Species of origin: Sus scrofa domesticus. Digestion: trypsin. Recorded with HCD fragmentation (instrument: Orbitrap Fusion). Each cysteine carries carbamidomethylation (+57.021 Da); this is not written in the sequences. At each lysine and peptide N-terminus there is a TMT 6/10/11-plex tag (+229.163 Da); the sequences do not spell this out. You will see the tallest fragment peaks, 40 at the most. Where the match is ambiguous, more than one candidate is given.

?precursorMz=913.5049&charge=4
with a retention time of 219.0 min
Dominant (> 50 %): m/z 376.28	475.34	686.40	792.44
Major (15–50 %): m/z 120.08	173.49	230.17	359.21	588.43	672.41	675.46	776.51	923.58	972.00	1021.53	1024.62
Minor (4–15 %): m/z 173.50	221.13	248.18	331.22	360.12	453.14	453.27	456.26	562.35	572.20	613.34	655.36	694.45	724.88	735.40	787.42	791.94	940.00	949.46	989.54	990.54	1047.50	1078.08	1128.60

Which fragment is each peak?
376.28 is y1 +K | 475.34 is y2 +V | 588.43 is y3 +I | 675.46 is y4 +S | 776.51 is y5 +T | 923.58 is y6 +F | 1024.62 is y7 +T | 562.35 is y8++ +V | 359.21 is b1 +E | 456.26 is b2 +P | 787.42 is b5 +PSF | 686.40 is b8++ +VQK | 792.44 is b10++ +PD | 972.00 is b13++ +PM[Oxidation]D | 1021.53 is b14++ +V | 1078.08 is b15++ +L | 1128.60 is b16++ +T | 331.22 is a1 | 360.12 is int(DPM[Oxidation]) | 572.20 is int(PDPM[Oxidation]D) | 120.08 is Imm-F | 230.17 is intact tag

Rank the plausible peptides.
{"EPPSFVQKPDPM[Oxidation]DVLTGTNVTFTSIVK": 0.99}